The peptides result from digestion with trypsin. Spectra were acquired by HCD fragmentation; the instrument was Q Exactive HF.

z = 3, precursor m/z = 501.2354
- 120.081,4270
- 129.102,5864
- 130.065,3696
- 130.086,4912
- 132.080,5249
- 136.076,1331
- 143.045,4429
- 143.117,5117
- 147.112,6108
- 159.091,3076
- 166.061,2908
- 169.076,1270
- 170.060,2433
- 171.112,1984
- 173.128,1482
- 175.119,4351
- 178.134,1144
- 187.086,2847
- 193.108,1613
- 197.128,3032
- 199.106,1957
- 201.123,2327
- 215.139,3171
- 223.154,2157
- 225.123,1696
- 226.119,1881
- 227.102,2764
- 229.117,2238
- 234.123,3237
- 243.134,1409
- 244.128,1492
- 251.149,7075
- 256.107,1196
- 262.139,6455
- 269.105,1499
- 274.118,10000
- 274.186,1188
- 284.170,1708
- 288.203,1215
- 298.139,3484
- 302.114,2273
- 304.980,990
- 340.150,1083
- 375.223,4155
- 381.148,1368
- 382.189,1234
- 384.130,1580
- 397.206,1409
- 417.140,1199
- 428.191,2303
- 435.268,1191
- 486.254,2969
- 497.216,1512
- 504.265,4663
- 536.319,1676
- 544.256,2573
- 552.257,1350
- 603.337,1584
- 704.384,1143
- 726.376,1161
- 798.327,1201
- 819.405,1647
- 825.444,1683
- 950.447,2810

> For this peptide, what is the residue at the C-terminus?
Lysine, written K.

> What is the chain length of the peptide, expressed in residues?
12 amino acid residues.

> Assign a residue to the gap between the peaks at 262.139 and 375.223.
gap=113.084; residue=leucine or isoleucine (L/I); residue mass=113.084

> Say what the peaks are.
147.112 y1 | 262.139 y2 | 375.223 y3 | 504.265 y4 | 603.337 y5 | 704.384 y6 | 819.405 y7 | 950.447 y8 | 544.256 y9++ | 302.114 b2 | 552.257 b4 | 798.327 b6 | 129.102 y1-H2O | 130.086 y1-NH3 | 244.128 y2-H2O | 486.254 y4-H2O | 274.118 a2 | 382.189 int(LHM) | 384.130 int(HMD) | 497.216 int(LHMD) | 159.091 imm W

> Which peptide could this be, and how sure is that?
DWLHMDTVELDK
ID confidence: almost certain, 99%